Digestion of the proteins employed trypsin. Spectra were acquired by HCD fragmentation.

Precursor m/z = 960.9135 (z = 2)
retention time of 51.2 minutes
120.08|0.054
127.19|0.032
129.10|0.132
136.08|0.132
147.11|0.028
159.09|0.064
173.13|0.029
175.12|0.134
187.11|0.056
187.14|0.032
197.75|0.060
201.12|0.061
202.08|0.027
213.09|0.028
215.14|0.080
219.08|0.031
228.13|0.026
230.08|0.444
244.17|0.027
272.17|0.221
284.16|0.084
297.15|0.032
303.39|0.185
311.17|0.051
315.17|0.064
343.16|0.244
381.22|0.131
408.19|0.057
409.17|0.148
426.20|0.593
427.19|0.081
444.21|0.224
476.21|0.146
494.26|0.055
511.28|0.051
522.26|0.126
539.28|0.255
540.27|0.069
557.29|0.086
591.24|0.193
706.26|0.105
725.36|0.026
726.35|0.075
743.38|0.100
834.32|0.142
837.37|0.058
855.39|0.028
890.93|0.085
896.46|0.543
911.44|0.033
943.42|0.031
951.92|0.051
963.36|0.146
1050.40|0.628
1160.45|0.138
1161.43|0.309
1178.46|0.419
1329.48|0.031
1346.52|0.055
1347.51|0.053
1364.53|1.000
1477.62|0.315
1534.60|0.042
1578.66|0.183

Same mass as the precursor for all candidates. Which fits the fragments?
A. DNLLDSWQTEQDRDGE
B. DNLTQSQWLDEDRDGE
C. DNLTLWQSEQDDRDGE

C, sequence DNLTLWQSEQDDRDGE. Counting the matched b and y ions gives 5 for A, 7 for B and 15 for C.

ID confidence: very high, 99%
Marked peaks:
159.09: imm(W)
187.14: internal LT-CO
202.08: a2
215.14: internal LT
228.13: internal NL
230.08: b2
315.17: a3
343.16: b3
426.20: b4-H2O
444.21: b4
476.21: y4
539.28: b5-H2O
540.27: b5-NH3
557.29: b5
591.24: y5
706.26: y6
725.36: b6-H2O
726.35: b6-NH3
743.38: b6
834.32: y7
837.37: y14-H2O 2+
951.92: parent-H2O 2+
963.36: y8
1050.40: y9
1160.45: y10-H2O
1161.43: y10-NH3
1178.46: y10
1346.52: y11-H2O
1347.51: y11-NH3
1364.53: y11
1477.62: y12
1578.66: y13